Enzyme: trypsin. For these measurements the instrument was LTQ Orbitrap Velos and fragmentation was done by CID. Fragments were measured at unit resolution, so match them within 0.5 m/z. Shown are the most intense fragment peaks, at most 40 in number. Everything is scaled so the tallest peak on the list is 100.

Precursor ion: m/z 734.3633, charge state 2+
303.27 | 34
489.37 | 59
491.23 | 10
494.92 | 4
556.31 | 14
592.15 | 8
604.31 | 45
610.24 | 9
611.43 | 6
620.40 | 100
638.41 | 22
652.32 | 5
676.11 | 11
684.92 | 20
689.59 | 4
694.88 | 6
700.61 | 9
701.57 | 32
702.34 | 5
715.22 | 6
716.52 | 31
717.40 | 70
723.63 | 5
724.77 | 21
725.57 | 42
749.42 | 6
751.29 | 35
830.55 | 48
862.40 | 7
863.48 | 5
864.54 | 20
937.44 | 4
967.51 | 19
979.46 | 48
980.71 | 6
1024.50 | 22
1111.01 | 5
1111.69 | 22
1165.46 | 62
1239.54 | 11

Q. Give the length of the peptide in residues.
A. It has 15 residues.

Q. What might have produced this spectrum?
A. VEGASGHIIDADGAR (almost certain)

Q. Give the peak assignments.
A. 303.27 (y3); 489.37 (y5); 604.31 (y6); 717.40 (y7); 830.55 (y8); 967.51 (y9); 1024.50 (y10); 1111.69 (y11); 556.31 (y11(2+)); 592.15 (y12(2+)); 1239.54 (y13); 684.92 (y14(2+)); 638.41 (b7); 751.29 (b8); 864.54 (b9); 979.46 (b10); 1165.46 (b12); 676.11 (y14-H2O(2+)); 610.24 (a7); 620.40 (y13(2+) or b7-H2O); 725.57 (precursor-H2O(2+))

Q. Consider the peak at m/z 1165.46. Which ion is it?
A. The identity of the m/z 1165.46 peak is b12: the first 12 residues (VEGASGHIIDAD), charge 1+.

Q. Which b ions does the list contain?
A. b7, b8, b9, b10 and b12.

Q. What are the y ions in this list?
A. y3, y5, y6, y7, y8, y9, y10, y11, y12, y13 and y14.